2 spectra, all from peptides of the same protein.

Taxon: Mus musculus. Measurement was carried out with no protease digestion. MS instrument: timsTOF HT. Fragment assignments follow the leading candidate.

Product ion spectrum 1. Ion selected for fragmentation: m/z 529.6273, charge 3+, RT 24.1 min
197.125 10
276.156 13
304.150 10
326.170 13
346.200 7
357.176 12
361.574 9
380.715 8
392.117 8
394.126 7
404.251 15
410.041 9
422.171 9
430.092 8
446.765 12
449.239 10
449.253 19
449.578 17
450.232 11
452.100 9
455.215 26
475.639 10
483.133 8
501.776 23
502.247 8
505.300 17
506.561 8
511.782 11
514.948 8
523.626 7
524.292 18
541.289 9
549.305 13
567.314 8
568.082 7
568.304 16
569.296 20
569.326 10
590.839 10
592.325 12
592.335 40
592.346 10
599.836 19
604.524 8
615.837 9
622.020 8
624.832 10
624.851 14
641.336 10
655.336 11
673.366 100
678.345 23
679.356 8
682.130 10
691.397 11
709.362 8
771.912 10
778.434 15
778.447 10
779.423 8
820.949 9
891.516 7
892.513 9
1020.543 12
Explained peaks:
  276.156 y2
  326.170 PEV internal
  346.200 y6++
  380.715 y7-H2O++
  404.251 y3
  450.232 b4-H2O
  455.215 PEVE internal
  501.776 y9-H2O++
  505.300 y4
  523.626 p-H2O+++
  549.305 b5-H2O
  567.314 b5
  592.335 y5
  615.837 y11-H2O++
  624.832 y11++
  673.366 y12++
  678.345 b6-H2O
  691.397 y6
  778.434 y7
  891.516 y8
  1020.543 y9
Candidates, best first:
1) QLPEVELSVSTKKE, 99%

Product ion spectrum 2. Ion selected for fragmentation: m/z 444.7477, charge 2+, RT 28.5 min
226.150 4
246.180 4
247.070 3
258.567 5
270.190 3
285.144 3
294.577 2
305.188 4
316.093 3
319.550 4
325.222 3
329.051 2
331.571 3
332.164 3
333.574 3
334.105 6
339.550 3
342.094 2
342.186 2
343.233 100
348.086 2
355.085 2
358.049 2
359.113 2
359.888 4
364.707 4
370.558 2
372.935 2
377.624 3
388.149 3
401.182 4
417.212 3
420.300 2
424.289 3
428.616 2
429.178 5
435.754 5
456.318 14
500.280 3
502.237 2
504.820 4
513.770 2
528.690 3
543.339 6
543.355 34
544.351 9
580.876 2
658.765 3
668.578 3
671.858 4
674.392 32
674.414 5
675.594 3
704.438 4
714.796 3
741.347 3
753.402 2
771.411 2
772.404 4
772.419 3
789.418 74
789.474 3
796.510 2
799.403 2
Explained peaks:
  246.180 y2
  325.222 y3-H2O
  332.164 MSL internal
  334.105 DMS internal
  343.233 y3
  456.318 y4
  543.355 y5
  674.392 y6
  753.402 b7-H2O
  771.411 b7
  772.404 y7-NH3
  789.418 y7
Candidates, best first:
1) VDMSLPKV, 99%

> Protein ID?
AHNAK nucleoprotein (Ahnak, E9Q616).